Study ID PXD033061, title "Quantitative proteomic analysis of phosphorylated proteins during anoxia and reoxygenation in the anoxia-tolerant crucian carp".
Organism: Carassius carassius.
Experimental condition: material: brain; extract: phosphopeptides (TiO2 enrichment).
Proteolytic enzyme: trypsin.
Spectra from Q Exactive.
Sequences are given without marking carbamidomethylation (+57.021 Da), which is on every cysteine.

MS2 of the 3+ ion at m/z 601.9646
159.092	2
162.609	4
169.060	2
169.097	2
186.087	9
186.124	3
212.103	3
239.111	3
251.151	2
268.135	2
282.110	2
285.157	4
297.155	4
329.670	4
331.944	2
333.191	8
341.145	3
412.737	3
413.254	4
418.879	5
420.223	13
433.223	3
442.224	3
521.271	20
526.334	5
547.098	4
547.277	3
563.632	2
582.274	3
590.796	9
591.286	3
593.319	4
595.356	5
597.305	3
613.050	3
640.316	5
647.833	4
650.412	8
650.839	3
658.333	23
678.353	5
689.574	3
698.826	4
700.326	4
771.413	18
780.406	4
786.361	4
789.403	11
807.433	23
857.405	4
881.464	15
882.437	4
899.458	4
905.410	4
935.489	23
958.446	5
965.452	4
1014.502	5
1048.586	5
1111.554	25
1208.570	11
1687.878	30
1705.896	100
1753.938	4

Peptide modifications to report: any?
The answer is yes: phosphorylation on S6.

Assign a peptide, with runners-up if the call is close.
1. KGQVIS(ph)PDQLHTSWK (prob. 0.99)

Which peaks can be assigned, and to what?
159.092,imm. W
169.097,b(2)-NH3
186.087,internal GQ
186.124,b(2)
239.111,internal HT
251.151,internal LH
285.157,internal GQV
297.155,b(3)-NH3
329.670,y(5)^2
333.191,y(2)
341.145,internal PDQ
413.254,b(4)
420.223,y(3)
521.271,y(4)
526.334,b(5)
547.277,y(9)-H2O^2
590.796,y(10)-H3PO4^2
591.286,internal PDQLH
593.319,b(11)-H3PO4^2
595.356,b(6)-H3PO4
640.316,y(5)-H2O
658.333,y(5)
771.413,y(6)
780.406,b(14)-H3PO4^2
789.403,y(14)-H3PO4^2
807.433,b(8)-H3PO4
881.464,y(7)-H2O
882.437,y(7)-NH3
899.458,y(7)
905.410,b(8)
935.489,b(9)-H3PO4
1014.502,y(8)
1048.586,b(10)-H3PO4
1111.554,y(9)